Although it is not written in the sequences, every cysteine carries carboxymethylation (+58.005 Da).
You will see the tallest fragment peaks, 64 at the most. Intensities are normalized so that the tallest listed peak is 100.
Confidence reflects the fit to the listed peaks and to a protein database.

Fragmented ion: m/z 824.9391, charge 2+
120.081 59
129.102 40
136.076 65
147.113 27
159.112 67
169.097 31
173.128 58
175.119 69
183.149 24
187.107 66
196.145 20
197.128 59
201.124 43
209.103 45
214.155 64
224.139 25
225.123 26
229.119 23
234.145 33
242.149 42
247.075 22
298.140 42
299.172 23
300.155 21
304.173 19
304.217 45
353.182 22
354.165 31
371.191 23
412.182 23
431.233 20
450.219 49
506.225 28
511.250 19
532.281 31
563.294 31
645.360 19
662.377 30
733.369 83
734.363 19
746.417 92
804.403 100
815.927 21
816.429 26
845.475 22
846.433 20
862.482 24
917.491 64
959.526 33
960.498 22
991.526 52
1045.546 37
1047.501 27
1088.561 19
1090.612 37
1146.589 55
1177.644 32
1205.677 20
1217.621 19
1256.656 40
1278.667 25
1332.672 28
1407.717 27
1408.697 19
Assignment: QLETSVESLVLSESK (confident, 99%)
Monoisotopic mass: 1647.8567 Da
Matched intensity: 30%
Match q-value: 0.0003
Taxon: Callithrix jacchus
Measured neutral mass: 1647.864 Da
Termini: one end was not made by the enzyme
Peak labels:
a(2) 214.155
y(9) 991.526
y(4) 450.219
b(2) 242.149
y(1)-H2O 129.102
y(10) 1090.612
y(2) 234.145
y(11) 1177.644
y(5) 563.294
b(3)-NH3 354.165
y(6) 662.377
y(1) 147.113
y(13) 1407.717
b(2)-NH3 225.123
precursor-NH3^2+ 816.429
b(2)-H2O 224.139
y(12) 1278.667
y(8) 862.482
b(3) 371.191
y(8)-NH3 845.475
b(3)-H2O 353.182
precursor-H2O^2+ 815.927

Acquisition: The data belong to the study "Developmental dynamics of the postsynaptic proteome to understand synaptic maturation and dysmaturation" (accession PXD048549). Species in the dataset: Callithrix jacchus and Mus musculus. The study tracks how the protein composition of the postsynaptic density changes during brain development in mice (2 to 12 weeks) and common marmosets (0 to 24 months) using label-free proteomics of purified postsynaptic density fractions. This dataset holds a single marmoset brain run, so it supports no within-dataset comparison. Conditions of this sample: health: normal; time: adult; extract: postsynaptic density fraction. Enzyme: trypsin. MS2 spectra: HCD, acquired on Q Exactive HF-X.